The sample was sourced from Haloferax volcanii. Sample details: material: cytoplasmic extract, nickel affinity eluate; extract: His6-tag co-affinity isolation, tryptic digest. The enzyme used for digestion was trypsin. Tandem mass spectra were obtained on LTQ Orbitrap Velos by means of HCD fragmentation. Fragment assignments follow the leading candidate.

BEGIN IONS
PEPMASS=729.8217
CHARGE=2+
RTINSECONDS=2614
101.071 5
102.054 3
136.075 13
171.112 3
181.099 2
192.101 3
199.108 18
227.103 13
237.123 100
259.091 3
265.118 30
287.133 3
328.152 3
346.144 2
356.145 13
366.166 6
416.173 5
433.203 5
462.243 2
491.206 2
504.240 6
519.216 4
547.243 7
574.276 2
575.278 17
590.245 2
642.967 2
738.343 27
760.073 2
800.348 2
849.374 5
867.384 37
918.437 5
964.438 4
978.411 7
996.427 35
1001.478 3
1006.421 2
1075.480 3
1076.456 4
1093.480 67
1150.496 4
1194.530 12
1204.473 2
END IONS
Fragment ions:
237.123 → a2
1093.480 → y9
867.384 → y7
996.427 → y8
265.118 → b2
738.343 → y6
199.108 → internal TP
575.278 → y5
136.075 → immonium Y
227.103 → internal PE
356.145 → internal PEE
1194.530 → y10
978.411 → y8-H2O
547.243 → y9(2+)
504.240 → y4
366.166 → b3
433.203 → y3
849.374 → y7-H2O
1076.456 → y9-NH3
328.152 → internal TPE
102.054 → immonium E
171.112 → internal TP-CO
259.091 → y2-H2O
181.099 → internal TP-H2O
590.245 → internal PEEYA
462.243 → internal YAAR
First choice: TYTPEEYAAREE (99%)
Formula: C63H91N15O25
Calculated mass: 1457.6311 Da
Mass error: -1.5 ppm
Source protein: BolA family transcriptional regulator (FQA18_07150, A0A558GC38)
Position in protein: 76-87
Residues whose order the peaks leave open: T1-Y2, R10-E12